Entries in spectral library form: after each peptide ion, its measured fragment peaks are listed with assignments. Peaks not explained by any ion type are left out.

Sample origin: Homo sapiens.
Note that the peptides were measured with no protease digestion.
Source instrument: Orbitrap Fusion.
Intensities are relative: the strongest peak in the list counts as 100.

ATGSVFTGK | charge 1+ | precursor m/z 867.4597
147.113	10	y(1)
173.093	13	b(2)
186.124	10	y(2)-H2O
187.108	6	internal-SV
204.135	36	y(2)
221.129	6	internal-FT-CO
226.119	14	internal-GSV-H2O
228.098	8	internal-TGS-H2O
231.113	5	internal-FT-H2O
244.130	4	internal-GSV
246.109	6	internal-TGS
247.144	8	internal-VF
249.124	9	internal-FT
287.172	6	y(3)-H2O
288.135	5	internal-FTG-H2O
289.151	6	a(4)
299.136	52	b(4)-H2O
305.183	75	y(3)
306.146	5	internal-FTG
317.146	30	b(4)
345.176	6	internal-TGSV
388.220	18	a(5)
391.198	4	internal-GSVF
398.204	43	b(5)-H2O
416.213	16	b(5)
434.240	26	y(4)-H2O
452.251	100	y(4)
535.290	6	a(6)
545.273	16	b(6)-H2O
551.320	18	y(5)
563.285	5	b(6)
638.353	10	y(6)
646.321	8	b(7)-H2O
695.374	22	y(7)
796.419	8	y(8)
849.448	21	precursor-H2O
Confidence: high

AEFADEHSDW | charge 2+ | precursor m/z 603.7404
102.055	28	immonium E
110.071	33	immonium H
120.081	90	immonium F
159.092	10	immonium W
173.092	100	a(2)
191.118	13	internal-FA-CO
201.087	70	b(2)
205.098	17	y(1)
219.113	6	internal-FA
225.099	14	internal-HS
249.099	13	internal-EH-H2O
267.109	22	internal-EH
334.141	7	internal-FAD
336.131	6	internal-EHS-H2O
340.126	16	internal-HSD
348.156	9	b(3)
354.142	5	internal-EHS
364.126	6	internal-DEH-H2O
382.136	17	internal-DEH
453.174	18	internal-ADEH
469.168	16	internal-DEHS
526.205	19	y(4)-H2O
544.216	44	y(4)
673.258	21	y(5)
770.272	13	y(6)-H2O
788.288	43	y(6)
841.313	17	y(7)-H2O
859.323	50	y(7)
988.380	16	y(8)-H2O
1006.391	34	y(8)
Confidence: high